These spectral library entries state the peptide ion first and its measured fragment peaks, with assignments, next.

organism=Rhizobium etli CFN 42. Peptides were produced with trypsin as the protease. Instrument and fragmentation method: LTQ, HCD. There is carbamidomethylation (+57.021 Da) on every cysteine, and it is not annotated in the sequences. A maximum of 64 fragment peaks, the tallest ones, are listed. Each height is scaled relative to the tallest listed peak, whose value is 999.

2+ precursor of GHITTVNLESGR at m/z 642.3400
> 110.07,42 (imm H)
> 129.11,112
> 133.06,31
> 136.08,16
> 150.07,21
> 166.06,17
> 167.09,132 (a2)
> 175.12,60 (y1)
> 178.06,144
> 178.26,29
> 178.27,105
> 187.11,22
> 195.09,999 (b2)
> 215.10,17
> 215.14,20 (IT internal)
> 223.16,18 (HI-CO internal)
> 246.16,36
> 251.15,56 (HI internal)
> 273.14,16
> 280.18,23 (a3)
> 290.16,34 (b3-H2O)
> 301.13,22
> 304.16,16
> 308.17,367 (b3)
> 319.17,63 (y3)
> 325.65,17
> 391.21,27 (b4-H2O)
> 394.22,22
> 409.22,53 (b4)
> 448.21,22 (y4)
> 474.25,32 (b9-H2O++)
> 492.26,26 (b5-H2O)
> 510.27,21 (b5)
> 535.26,15
> 561.30,28 (y5)
> 573.75,16
> 585.78,18
> 587.75,20
> 588.30,24
> 591.33,24 (b6-H2O)
> 613.83,33 (y11++)
> 624.82,141
> 633.33,36 (parent-H2O++)
> 647.27,22
> 650.30,49
> 658.32,17 (y6-NH3)
> 675.34,125 (y6)
> 680.78,31
> 748.31,16
> 760.36,27
> 762.31,34
> 774.41,142 (y7)
> 811.85,19
> 820.36,20
> 860.44,35
> 871.43,19
> 875.46,255 (y8)
> 889.40,33
> 932.49,26
> 958.50,31 (y9-H2O)
> 976.51,889 (y9)
> 1033.48,50
> 1071.58,32 (y10-H2O)
> 1089.59,621 (y10)
Probability: 0.99

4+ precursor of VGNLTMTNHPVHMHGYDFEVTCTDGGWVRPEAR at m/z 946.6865
> 110.07,188 (imm H)
> 157.10,130 (b2)
> 175.12,170 (y1)
> 178.27,266
> 200.14,101
> 246.16,669 (y2)
> 271.14,987 (b3)
> 356.23,358 (a4)
> 384.22,145 (b4)
> 467.26,119 (b5-H2O)
> 472.25,164 (y4)
> 514.28,999 (y9++)
> 752.85,173 (y13++)
> 758.87,139
> 766.87,206
> 767.37,220
> 784.69,247 (y20+++)
> 802.39,247 (y14++)
> 851.13,136
> 851.39,163
> 866.91,145 (y15++)
> 874.06,179 (y22+++)
> 879.41,133
> 879.65,119
> 907.91,106
> 908.17,119
> 914.94,104
> 917.92,126
> 918.17,99
> 921.92,124 (y32++++)
> 922.17,201 (y32++++ M+1)
> 922.42,263 (y32++++ M+2)
> 938.42,104
> 939.43,524 (y24+++)
> 942.44,313 (parent-NH3++++)
> 942.68,526 (parent-NH3++++ M+1)
> 942.93,418 (parent-NH3++++ M+2)
> 968.46,210 (b9)
> 979.11,117
> 985.12,189 (y25+++)
> 997.96,204 (y17++)
> 1023.13,130 (y26+++)
> 1023.46,268 (y26+++ M+1)
> 1027.55,196 (y9)
> 1056.81,381 (y27+++)
> 1079.49,189 (y18++)
> 1089.50,219
> 1090.50,284
> 1094.82,109
> 1100.49,484 (y28+++)
> 1108.00,762 (y19++)
> 1128.51,261
> 1134.18,774 (y29+++)
> 1171.88,102 (y30+++)
> 1172.21,249 (y30+++ M+1)
> 1176.53,488 (y20++)
> 1188.58,131
> 1189.57,254
> 1242.05,203 (y21++)
> 1301.65,102 (b12)
> 1310.58,163 (y22++)
> 1360.62,103
> 1408.64,464 (y24++)
> 1516.73,102
Probability: 0.99